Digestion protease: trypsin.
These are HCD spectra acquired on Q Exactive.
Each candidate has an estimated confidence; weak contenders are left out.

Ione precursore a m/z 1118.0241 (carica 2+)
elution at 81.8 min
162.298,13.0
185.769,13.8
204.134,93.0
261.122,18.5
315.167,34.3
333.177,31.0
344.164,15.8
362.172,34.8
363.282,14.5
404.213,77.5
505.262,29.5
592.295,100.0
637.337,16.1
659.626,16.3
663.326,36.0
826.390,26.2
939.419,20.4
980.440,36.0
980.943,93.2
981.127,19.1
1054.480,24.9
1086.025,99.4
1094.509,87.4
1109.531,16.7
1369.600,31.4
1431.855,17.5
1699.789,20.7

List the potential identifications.
1. KFPYTTQM[+15.9949]QGPNYASTAEGK (0.99)

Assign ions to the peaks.
y6: 592.295
prec-CH4SO++: 1086.025
y2: 204.134
y11: 1094.509
y4: 404.213
y7: 663.326
y18++: 980.440
int. PYT: 362.172
y3-H2O: 315.167
y13: 1369.600
y3: 333.177
y5: 505.262
y8: 826.390
int. PY: 261.122
b5: 637.337

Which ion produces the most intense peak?
The ion at m/z 592.295 is y6, corresponding to the last 6 residues (STAEGK), charge 1+.